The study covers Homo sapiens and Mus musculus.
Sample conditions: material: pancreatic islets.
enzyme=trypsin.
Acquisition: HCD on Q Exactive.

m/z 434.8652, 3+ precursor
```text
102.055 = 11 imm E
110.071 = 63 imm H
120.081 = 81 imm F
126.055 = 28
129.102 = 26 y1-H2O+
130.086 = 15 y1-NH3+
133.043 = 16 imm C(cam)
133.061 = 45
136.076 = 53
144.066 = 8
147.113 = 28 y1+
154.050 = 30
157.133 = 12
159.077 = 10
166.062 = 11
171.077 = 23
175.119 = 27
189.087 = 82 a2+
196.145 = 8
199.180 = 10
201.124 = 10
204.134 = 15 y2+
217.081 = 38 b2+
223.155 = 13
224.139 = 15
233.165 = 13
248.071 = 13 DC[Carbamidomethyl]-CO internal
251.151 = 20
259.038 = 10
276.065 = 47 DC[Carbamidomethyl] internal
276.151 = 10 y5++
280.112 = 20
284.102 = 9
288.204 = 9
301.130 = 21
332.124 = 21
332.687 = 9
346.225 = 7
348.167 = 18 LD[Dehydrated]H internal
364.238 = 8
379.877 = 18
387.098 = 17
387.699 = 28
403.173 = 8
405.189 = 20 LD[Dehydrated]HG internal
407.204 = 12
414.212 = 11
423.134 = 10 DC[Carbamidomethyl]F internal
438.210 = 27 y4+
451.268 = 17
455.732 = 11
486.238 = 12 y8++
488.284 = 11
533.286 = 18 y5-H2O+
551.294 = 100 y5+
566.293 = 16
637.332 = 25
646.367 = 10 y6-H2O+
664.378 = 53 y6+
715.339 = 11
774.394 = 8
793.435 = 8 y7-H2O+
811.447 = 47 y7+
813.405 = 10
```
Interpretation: SEDC[Carbamidomethyl]FILD[Dehydrated]HGK (0.85)
Mods: carbamidomethylation on C4 and dehydration on D8
Calculated mass: 1301.5710 Da
Error: +2.1 ppm
Explained intensity: 54%
Backbone bonds with an ion: 8 of 10
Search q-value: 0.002
Observed mass: 1301.574 Da